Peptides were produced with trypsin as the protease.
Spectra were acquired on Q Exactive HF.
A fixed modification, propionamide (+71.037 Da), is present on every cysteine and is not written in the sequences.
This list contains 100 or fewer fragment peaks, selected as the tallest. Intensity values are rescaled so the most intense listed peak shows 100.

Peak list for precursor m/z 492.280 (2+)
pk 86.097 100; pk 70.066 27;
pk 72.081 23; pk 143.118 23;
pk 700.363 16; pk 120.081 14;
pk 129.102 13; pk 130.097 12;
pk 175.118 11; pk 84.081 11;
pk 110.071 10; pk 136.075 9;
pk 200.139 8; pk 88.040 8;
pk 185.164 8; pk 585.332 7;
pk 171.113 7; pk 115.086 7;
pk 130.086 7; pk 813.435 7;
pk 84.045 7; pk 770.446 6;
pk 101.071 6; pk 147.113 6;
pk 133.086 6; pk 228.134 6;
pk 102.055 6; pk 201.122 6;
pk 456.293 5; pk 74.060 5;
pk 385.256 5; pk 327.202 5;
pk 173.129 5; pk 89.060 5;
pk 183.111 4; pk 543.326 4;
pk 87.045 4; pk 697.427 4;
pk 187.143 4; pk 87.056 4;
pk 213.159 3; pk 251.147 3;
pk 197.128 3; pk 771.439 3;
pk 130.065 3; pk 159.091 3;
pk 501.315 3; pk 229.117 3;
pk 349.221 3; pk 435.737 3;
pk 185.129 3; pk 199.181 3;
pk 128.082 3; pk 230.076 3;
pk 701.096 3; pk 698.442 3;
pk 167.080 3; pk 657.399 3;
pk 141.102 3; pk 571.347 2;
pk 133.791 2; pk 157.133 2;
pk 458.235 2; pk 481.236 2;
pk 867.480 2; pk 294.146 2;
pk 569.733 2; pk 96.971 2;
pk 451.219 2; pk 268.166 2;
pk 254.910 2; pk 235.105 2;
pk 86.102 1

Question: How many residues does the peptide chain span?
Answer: Number of residues: 9.

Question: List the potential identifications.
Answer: GIIDEAPLR
Match confidence: 0.99
Other possibilities: none found

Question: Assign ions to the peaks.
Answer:
70.07  immonium P
84.05  immonium E-H2O
86.10  immonium L/I
88.04  immonium D
102.06  immonium E
143.12  a2
171.11  b2
175.12  y1
201.12  internal-ID-CO
229.12  internal-ID
385.26  y3
456.29  y4
585.33  y5
700.36  y6